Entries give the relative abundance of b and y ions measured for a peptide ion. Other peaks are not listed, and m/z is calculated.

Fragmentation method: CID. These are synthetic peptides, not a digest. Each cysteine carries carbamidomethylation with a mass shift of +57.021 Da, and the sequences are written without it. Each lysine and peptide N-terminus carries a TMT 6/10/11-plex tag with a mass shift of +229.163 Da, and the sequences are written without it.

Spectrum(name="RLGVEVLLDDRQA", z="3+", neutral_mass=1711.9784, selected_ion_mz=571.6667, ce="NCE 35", ions={328.226: (2, "b4 2+"), 374.215: (13, "y3"), 392.748: (18, "b5 2+"), 442.282: (10, "b6 2+"), 489.242: (40, "y4"), 498.824: (14, "b7 2+"), 499.355: (28, "b2"), 555.366: (14, "b8 2+"), 556.377: (5, "b3"), 579.312: (1, "y10 2+"), 604.269: (10, "y5"), 612.879: (100, "b9 2+"), 655.445: (2, "b4"), 670.393: (29, "b10 2+"), 717.353: (12, "y6"), 748.443: (3, "b11 2+"), 784.488: (3, "b5"), 830.437: (7, "y7"), 883.556: (3, "b6"), 929.505: (5, "y8"), 996.640: (2, "b7")})

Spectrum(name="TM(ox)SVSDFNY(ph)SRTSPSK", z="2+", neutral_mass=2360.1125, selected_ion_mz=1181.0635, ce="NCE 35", ions={376.276: (3, "y1"), 463.308: (4, "y2"), 478.253: (4, "b2"), 560.361: (25, "y3"), 565.285: (6, "b3"), 617.805: (2, "y8 2+"), 647.393: (10, "y4"), 664.354: (7, "b4"), 748.440: (8, "y5"), 751.386: (7, "b5"), 805.874: (3, "y11 2+"), 849.390: (4, "y12 2+"), 866.413: (82, "b6"), 898.924: (2, "y13 2+"), 901.387: (2, "b13 2+"), 904.541: (8, "y6"), 942.441: (3, "y14 2+"), 949.913: (5, "b14 2+"), 991.573: (14, "y7"), 993.429: (3, "b15 2+"), 1013.481: (12, "b7"), 1015.958: (11, "y15 2+"), 1127.524: (25, "b8"), 1234.603: (6, "y8"), 1348.646: (5, "y9"), 1370.554: (5, "b9"), 1457.586: (2, "b10"), 1495.714: (100, "y10"), 1610.741: (8, "y11"), 1613.687: (3, "b11"), 1697.773: (14, "y12"), 1714.734: (2, "b12"), 1796.842: (3, "y13"), 1801.767: (4, "b13"), 1883.874: (4, "y14"), 1985.851: (1, "b15")})

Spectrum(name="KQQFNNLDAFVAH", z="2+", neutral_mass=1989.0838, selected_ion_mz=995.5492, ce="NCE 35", ions={326.182: (1, "y3"), 473.251: (1, "y4"), 544.288: (7, "y5"), 587.428: (5, "b1"), 609.853: (4, "b6 2+"), 659.315: (2, "y6"), 666.395: (6, "b7 2+"), 715.487: (5, "b2"), 723.909: (47, "b8 2+"), 759.427: (42, "b9 2+"), 832.962: (52, "b10 2+"), 843.545: (4, "b3"), 882.496: (88, "b11 2+"), 886.442: (2, "y8"), 918.014: (100, "b12 2+"), 1104.657: (3, "b5"), 1147.553: (1, "y10"), 1218.700: (3, "b6"), 1331.784: (4, "b7"), 1446.811: (20, "b8"), 1517.848: (4, "b9"), 1664.916: (6, "b10"), 1763.984: (7, "b11"), 1835.022: (8, "b12")})

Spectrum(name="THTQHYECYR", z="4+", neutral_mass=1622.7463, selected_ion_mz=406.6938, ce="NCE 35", ions={175.119: (9, "y1"), 234.642: (11, "b2 2+"), 249.610: (8, "y3 2+"), 278.819: (7, "b5 3+"), 285.166: (6, "b3 2+"), 314.131: (4, "y4 2+"), 331.218: (4, "b1"), 333.173: (8, "b6 3+"), 338.182: (17, "y2"), 349.195: (10, "b4 2+"), 352.484: (1, "y7 3+"), 376.187: (50, "b7 3+"), 386.166: (27, "y8 3+"), 395.663: (100, "y5 2+"), 417.725: (51, "b5 2+"), 429.531: (7, "b8 3+"), 464.193: (9, "y6 2+"), 468.277: (12, "b2"), 483.885: (4, "b9 3+"), 498.213: (97, "y3"), 499.256: (39, "b6 2+"), 528.222: (3, "y7 2+"), 563.778: (7, "b7 2+"), 569.324: (4, "b3"), 578.746: (34, "y8 2+"), 627.255: (38, "y4"), 643.793: (2, "b8 2+"), 697.383: (16, "b4"), 790.319: (8, "y5"), 927.378: (2, "y6")})

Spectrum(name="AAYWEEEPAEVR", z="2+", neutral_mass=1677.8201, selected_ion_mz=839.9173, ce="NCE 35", ions={274.187: (22, "y2"), 301.207: (12, "b1"), 372.244: (20, "b2"), 403.230: (2, "y3"), 474.267: (2, "y4"), 535.308: (29, "b3"), 571.320: (77, "y5"), 572.767: (11, "y9 2+"), 700.362: (25, "y6"), 721.387: (21, "b4"), 829.405: (23, "y7"), 850.430: (23, "b5"), 958.448: (19, "y8"), 979.472: (46, "b6"), 1108.515: (100, "b7"), 1144.527: (35, "y9"), 1205.568: (3, "b8"), 1276.605: (8, "b9"), 1307.590: (25, "y10"), 1378.627: (25, "y11"), 1405.647: (42, "b10"), 1504.716: (10, "b11")})

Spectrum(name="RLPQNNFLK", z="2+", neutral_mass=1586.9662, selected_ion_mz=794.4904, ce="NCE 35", ions={375.739: (4, "y4 2+"), 376.276: (63, "y1"), 386.271: (38, "b1"), 476.780: (6, "b6 2+"), 489.360: (31, "y2"), 496.790: (1, "y6 2+"), 499.355: (18, "b2"), 545.316: (2, "y7 2+"), 550.314: (9, "b7 2+"), 596.408: (4, "b3"), 601.858: (8, "y8 2+"), 606.856: (16, "b8 2+"), 636.428: (27, "y3"), 724.467: (13, "b4"), 750.471: (33, "y4"), 838.510: (12, "b5"), 864.514: (14, "y5"), 952.553: (14, "b6"), 992.573: (6, "y6"), 1089.625: (100, "y7"), 1099.621: (20, "b7"), 1202.709: (59, "y8"), 1212.705: (51, "b8")})

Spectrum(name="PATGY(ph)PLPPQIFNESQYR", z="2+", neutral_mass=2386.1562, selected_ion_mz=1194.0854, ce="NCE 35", ions={398.260: (5, "b2"), 466.241: (2, "y3"), 499.308: (9, "b3"), 553.273: (10, "y4"), 556.329: (7, "b4"), 682.315: (5, "y5"), 689.841: (1, "y11 2+"), 794.910: (1, "y13 2+"), 796.358: (8, "y6"), 799.359: (20, "b5"), 896.412: (4, "b6"), 916.424: (2, "y14 2+"), 943.427: (20, "y7"), 944.935: (7, "y15 2+"), 995.459: (1, "y16 2+"), 1009.496: (48, "b7"), 1056.511: (12, "y8"), 1106.548: (8, "b8"), 1184.569: (17, "y9"), 1203.601: (1, "b9"), 1281.622: (11, "y10"), 1331.660: (5, "b10"), 1378.675: (100, "y11"), 1444.744: (8, "b11"), 1491.759: (3, "y12"), 1588.812: (50, "y13"), 1591.812: (6, "b12"), 1705.855: (2, "b13"), 1831.841: (3, "y14"), 1834.898: (6, "b14"), 1888.863: (7, "y15"), 1989.911: (5, "y16")})

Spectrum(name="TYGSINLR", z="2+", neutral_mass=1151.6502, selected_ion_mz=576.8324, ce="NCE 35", ions={175.119: (20, "y1"), 288.203: (7, "y2"), 330.195: (2, "y6 2+"), 331.218: (31, "b1"), 402.246: (7, "y3"), 494.281: (21, "b2"), 515.330: (7, "y4"), 551.303: (30, "b3"), 602.362: (10, "y5"), 638.335: (67, "b4"), 659.383: (45, "y6"), 751.419: (56, "b5"), 822.447: (73, "y7"), 865.462: (100, "b6"), 978.546: (49, "b7")})

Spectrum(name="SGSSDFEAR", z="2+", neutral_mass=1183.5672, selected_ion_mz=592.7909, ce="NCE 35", ions={175.119: (6, "y1"), 246.156: (58, "y2"), 317.202: (4, "b1"), 374.224: (2, "b2"), 375.199: (2, "y3"), 461.256: (3, "b3"), 522.267: (80, "y4"), 548.288: (7, "b4"), 663.315: (100, "b5"), 724.326: (1, "y6"), 810.383: (14, "b6"), 811.358: (4, "y7"), 868.380: (6, "y8"), 939.426: (82, "b7"), 1010.463: (15, "b8")})